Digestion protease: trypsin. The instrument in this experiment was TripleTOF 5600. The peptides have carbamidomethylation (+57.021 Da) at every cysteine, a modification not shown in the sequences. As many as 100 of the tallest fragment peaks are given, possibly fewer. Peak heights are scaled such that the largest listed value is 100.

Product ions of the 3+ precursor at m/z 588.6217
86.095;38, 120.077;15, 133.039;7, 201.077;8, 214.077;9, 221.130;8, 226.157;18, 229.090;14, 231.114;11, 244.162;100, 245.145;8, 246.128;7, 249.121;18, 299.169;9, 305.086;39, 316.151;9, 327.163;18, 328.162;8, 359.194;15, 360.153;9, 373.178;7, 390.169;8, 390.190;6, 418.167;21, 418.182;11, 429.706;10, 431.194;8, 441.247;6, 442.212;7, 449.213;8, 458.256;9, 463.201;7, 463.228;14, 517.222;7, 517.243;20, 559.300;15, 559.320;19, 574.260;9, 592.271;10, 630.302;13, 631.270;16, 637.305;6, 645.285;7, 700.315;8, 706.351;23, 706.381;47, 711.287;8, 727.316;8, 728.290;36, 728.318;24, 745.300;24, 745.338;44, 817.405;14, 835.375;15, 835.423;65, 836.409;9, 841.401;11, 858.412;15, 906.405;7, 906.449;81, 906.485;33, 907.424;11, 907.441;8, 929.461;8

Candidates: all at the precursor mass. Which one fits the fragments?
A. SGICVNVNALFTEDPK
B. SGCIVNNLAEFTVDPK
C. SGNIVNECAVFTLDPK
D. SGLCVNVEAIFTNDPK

B
A count of matched b and y ions gives 4 for A, 13 for B, 2 for C and 4 for D.

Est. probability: 0.99
Peak labels:
86.095: Imm-L/I
221.130: internal FT-CO
226.157: y2-H2O
231.114: internal FT-H2O
244.162: y2
249.121: internal FT
299.169: internal NLA
305.086: b3
316.151: internal TVD
328.162: internal VNN
359.194: y3
418.182: b4
441.247: internal IVNN
458.256: y4
517.243: b5
559.300: y5
706.381: y6
727.316: b7-H2O
728.290: b7-NH3
745.338: b7
817.405: y7-H2O
835.423: y7
841.401: b8-NH3
858.412: b8
906.449: y8
929.461: b9